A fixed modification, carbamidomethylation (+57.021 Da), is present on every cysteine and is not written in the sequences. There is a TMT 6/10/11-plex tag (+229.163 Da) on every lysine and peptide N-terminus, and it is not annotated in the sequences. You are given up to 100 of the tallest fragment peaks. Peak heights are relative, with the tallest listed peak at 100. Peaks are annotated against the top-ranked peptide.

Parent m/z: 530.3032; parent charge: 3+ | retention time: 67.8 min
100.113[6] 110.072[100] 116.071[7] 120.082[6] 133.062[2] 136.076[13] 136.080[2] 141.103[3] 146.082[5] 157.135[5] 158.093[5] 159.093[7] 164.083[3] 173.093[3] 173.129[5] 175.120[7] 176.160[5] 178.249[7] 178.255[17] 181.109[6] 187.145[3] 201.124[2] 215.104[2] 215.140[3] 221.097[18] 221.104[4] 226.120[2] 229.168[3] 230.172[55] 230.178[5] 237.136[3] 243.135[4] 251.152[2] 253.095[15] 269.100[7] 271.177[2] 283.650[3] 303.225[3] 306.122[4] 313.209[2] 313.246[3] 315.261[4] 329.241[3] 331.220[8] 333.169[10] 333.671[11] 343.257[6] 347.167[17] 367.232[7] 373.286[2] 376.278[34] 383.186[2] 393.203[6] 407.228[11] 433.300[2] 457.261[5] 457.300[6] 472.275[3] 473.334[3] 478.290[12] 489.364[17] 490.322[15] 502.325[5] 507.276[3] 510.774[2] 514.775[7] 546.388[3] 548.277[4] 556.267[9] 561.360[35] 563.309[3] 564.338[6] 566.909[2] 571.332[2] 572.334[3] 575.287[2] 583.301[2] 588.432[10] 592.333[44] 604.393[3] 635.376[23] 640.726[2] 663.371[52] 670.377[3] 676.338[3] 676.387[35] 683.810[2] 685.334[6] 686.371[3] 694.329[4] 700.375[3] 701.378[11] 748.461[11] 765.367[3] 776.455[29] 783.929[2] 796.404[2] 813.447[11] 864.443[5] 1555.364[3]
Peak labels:
110.072: imm H
120.082: imm F
230.172: whole tag
251.152: int LH
253.095: int HD
303.225: a1
331.220: b1
376.278: y1
407.228: y5^2
457.261: b6^2
478.290: b2
490.322: y2
514.775: b7^2
561.360: y3
564.338: a3
592.333: b3
635.376: a4
663.371: b4
676.387: y4
748.461: a5
776.455: b5
813.447: y5
Ranked matches:
* TFNALHDANK (99%)
Molecular formula: C65[13C]8H115N17[15N]2O20
Calculated mass: 1587.8775 Da
Precursor mass error: +6.5 ppm
Intensity explained: 58%
Bonds covered: 9 of 9
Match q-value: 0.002
Source protein: Chromosomal replication initiator protein DnaA (dnaA, B8FXW6)
Residues: 233-242
Termini: one end was not made by the enzyme

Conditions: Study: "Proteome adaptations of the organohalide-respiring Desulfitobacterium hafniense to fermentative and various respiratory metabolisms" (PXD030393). The sample comes from Desulfitobacterium hafniense DCB-2. Proteins were digested with trypsin. The peptide ions were fragmented by HCD; the mass spectrometer was Orbitrap Fusion Lumos.